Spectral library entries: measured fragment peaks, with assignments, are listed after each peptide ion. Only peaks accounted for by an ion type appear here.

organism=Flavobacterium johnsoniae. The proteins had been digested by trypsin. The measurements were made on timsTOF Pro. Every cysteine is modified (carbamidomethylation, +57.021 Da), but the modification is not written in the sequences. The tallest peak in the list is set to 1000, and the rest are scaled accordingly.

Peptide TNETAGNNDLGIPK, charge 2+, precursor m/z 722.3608
927.500:1000 "y9"; 499.214:602 "b5-H2O"; 414.273:582 "y4"
1099.578:416 "y11"; 446.188:400 "b4"; 642.376:387 "y6"
998.538:362 "y10"; 345.145:320 "b3"; 756.422:313 "y7"
517.234:279 "b5"; 1228.616:239 "y12"; 870.466:203 "y8"
244.166:184 "y2"; 1182.539:108 "b12-H2O"
Est. probability: 99%

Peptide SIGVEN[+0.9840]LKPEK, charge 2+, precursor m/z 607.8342
1014.539:1000 "y9"; 1214.670:918 "precursor"; 729.421:393 "y6"
614.389:169 "y5"; 858.462:151 "y7"; 501.307:121 "y4"
373.205:79 "y3"; 840.447:69 "y7-H2O"; 598.828:50 "precursor-H2O++"
711.410:36 "y6-H2O"
Est. probability: 99%

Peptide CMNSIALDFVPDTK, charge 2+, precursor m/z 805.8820
460.241:1000 "y4"; 821.406:593 "y7"; 934.495:323 "y8"
1118.611:313 "y10"; 475.146:309 "b4-H2O"; 1005.526:309 "y9"
406.128:194 "b3"; 559.311:179 "y5"; 493.156:141 "b4"
660.258:83 "b6-NH3"
Est. probability: 99%

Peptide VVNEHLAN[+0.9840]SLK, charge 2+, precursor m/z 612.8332
1224.656:1000 "precursor"; 783.446:184 "y7"; 579.290:71 "b5"
462.255:69 "y4"; 533.291:65 "y5"; 347.229:51 "y3"
603.829:47 "precursor-H2O++"; 912.477:47 "y8"; 392.224:44 "y7++"
563.304:39 "y10++"; 763.405:36 "b7"; 692.377:34 "b6"
483.237:33 "b9++"; 878.438:31 "b8"; 425.208:29 "b4-NH3"
531.265:25 "b10-NH3++"; 1026.530:25 "y9"; 947.445:21 "b9-H2O"
1078.550:15 "b10"; 860.411:15 "b8-H2O"; 1060.544:14 "b10-H2O"
646.382:10 "y6"
Est. probability: 99%

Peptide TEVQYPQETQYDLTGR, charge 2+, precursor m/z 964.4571
1927.908:1000 "precursor"; 1307.631:586 "y11"; 621.288:420 "b5"
458.223:168 "b4"; 561.303:118 "y5"; 603.277:99 "b5-H2O"
593.298:77 "a5"; 1470.711:65 "y12"; 955.952:65 "precursor-NH3++"
852.422:54 "y7"; 953.473:52 "y8"; 975.453:51 "b8"
231.095:48 "b2"; 724.354:37 "y6"; 957.445:34 "b8-H2O"
799.878:31 "y13++"; 747.337:28 "int PQETQY"; 1453.654:27 "y12-NH3"
330.163:26 "b3"; 1367.625:23 "b11"; 846.386:18 "b7"
226.120:16 "int PQ"; 1082.506:16 "y9"
Est. probability: 99%